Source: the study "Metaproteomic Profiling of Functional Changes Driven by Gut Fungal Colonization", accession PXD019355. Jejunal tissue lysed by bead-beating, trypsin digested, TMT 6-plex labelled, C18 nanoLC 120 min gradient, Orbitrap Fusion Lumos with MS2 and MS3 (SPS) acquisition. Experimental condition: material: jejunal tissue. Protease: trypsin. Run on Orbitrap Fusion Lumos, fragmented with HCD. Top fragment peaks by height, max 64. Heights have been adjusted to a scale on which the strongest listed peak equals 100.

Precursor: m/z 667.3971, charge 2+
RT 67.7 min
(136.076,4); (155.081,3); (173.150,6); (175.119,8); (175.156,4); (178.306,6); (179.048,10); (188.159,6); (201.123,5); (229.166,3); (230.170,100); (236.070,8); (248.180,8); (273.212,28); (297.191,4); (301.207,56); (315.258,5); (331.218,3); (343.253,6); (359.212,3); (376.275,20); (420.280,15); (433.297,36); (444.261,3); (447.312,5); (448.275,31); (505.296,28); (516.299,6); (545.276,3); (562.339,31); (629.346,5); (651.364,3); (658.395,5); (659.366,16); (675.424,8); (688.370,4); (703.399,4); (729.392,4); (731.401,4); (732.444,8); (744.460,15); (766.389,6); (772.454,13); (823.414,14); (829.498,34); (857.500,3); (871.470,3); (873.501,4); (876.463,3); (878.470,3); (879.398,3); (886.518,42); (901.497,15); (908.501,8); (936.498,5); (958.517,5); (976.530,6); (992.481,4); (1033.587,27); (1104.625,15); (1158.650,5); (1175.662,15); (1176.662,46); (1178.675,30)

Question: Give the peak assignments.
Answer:
155.081 → internal GP
230.170 → cleaved tag
273.212 → a1+
301.207 → b1+
376.275 → y1+
420.280 → a2+
433.297 → y2+
448.275 → b2+
505.296 → b3+
562.339 → y3+
658.395 → precursor-H2O++
659.366 → b5+
675.424 → y4+
732.444 → y5+
744.460 → a6+
772.454 → b6+
829.498 → y6+
873.501 → a7+
886.518 → y7+
901.497 → b7+
958.517 → b8+
1033.587 → y8+

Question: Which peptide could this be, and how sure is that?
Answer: (+229.16)-AFGPGIEGK(+229.16) (very strong, 99%)

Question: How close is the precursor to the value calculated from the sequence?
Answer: Error -0.8 ppm vs. calculated m/z 667.3976.

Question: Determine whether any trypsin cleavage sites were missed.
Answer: None present.

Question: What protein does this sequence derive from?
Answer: Filamin-B (Flnb, Q80X90), residues 1233 to 1241.